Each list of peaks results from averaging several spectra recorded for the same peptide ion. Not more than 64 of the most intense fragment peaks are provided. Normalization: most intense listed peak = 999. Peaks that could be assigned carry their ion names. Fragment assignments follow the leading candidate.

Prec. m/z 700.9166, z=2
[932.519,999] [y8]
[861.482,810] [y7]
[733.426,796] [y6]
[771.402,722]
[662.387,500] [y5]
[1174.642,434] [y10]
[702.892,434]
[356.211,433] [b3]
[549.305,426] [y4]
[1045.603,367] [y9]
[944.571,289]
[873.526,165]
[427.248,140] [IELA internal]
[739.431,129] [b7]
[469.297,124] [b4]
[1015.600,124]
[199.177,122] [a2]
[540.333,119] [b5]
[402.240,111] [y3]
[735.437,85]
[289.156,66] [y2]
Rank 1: LIELAQALFLNR
Certainty: firm, 99%
Chemical formula: C65H109N17O17
Share of listed intensity explained: 75%
Bond coverage: 9 of 11

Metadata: Source species: Zea mays. Acquired with CID fragmentation.